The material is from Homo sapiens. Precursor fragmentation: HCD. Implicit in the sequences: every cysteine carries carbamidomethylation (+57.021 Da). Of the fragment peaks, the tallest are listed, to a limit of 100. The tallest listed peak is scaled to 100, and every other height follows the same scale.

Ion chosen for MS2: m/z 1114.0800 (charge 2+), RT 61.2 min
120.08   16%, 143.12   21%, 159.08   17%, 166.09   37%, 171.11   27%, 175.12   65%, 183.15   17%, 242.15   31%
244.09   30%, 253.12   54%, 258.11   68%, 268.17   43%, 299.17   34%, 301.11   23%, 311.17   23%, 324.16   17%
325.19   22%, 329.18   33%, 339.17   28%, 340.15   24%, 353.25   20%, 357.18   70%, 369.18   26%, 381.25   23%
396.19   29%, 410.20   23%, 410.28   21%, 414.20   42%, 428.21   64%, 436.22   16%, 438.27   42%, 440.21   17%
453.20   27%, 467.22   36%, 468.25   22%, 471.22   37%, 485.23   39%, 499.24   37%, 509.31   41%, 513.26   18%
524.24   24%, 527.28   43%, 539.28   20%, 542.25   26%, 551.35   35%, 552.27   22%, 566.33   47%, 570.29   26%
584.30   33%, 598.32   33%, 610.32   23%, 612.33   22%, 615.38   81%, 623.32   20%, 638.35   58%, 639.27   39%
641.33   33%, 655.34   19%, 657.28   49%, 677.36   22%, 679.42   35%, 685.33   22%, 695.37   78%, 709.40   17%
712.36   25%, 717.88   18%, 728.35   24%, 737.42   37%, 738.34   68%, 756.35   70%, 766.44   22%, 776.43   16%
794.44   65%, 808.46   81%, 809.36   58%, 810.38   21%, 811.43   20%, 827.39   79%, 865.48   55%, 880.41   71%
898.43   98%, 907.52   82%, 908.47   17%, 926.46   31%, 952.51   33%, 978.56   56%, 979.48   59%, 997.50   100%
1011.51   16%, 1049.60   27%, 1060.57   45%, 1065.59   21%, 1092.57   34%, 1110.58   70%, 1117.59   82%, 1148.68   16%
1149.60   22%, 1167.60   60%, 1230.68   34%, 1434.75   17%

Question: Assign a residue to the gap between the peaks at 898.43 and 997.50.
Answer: Spacing 99.07 -> valine (V), residue mass 99.07.

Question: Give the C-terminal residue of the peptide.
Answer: The residue is phenylalanine (F).

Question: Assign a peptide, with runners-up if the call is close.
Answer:
1. ADGLGAGDVAAVLGPLGLQEVASF | high

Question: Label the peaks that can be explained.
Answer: 166.09 -> y1, 253.12 -> y2, 324.16 -> y3, 1060.57 -> y10, 1117.59 -> y11, 1230.68 -> y12, 244.09 -> b3, 357.18 -> b4, 414.20 -> b5, 485.23 -> b6, 542.25 -> b7, 657.28 -> b8, 756.35 -> b9, 827.39 -> b10, 898.43 -> b11, 997.50 -> b12, 1110.58 -> b13, 1167.60 -> b14, 339.17 -> b4-H2O, 396.19 -> b5-H2O, 467.22 -> b6-H2O, 524.24 -> b7-H2O, 639.27 -> b8-H2O, 738.34 -> b9-H2O, 880.41 -> b11-H2O, 979.48 -> b12-H2O, 1092.57 -> b13-H2O, 1149.60 -> b14-H2O, 159.08 -> a2, 329.18 -> a4, 143.12 -> internal GL-CO, 171.11 -> internal GL, 242.15 -> internal LQ, 258.11 -> internal QE, 268.17 -> internal LGP, 299.17 -> internal GLQ, 301.11 -> internal GAGD, 325.19 -> internal GPLG, 381.25 -> internal LGPL, 428.21 -> internal GLQE, 638.35 -> internal PLGLQE, 120.08 -> imm(F)

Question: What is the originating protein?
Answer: Thiamine-triphosphatase (THTPA, Q9BU02), residues 98 to 121.

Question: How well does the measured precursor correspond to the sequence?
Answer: By calculation the m/z is 1114.0839, which means an error of -3.5 ppm.

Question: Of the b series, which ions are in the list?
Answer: b3, b4, b5, b6, b7, b8, b9, b10, b11, b12, b13 and b14.

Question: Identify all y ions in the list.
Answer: y1, y2, y3, y10, y11 and y12.